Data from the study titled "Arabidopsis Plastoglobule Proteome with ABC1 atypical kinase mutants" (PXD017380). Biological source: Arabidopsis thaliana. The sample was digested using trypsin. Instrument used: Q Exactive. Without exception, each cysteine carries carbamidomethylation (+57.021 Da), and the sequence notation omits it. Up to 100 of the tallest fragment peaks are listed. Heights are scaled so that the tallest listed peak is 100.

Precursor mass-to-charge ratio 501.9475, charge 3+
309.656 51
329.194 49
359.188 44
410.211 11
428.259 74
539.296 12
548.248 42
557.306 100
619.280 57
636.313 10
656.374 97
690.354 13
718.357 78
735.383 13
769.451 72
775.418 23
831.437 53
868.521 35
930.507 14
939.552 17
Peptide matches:
1. QEGLHAVIVEVGPR - secure
Molecular formula: C66H110N20O20; Error: +0.1 ppm; Cleavages seen: 7 of 13; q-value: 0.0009; Precursor neutral mass: 1502.821 Da
What each peak is: y3 = 329.19; y4 = 428.26; y5 = 557.31; y6 = 656.37; y7 = 769.45; y8 = 868.52; y9 = 939.55; b6 = 636.31; b7 = 735.38; y5-H2O = 539.30; b4-H2O = 410.21; b5-NH3 = 548.25; b6-NH3 = 619.28; b6-H2O^2 = 309.66; b7-NH3 = 718.36; b7-H2O^2 = 359.19; b8-NH3 = 831.44; b9-NH3 = 930.51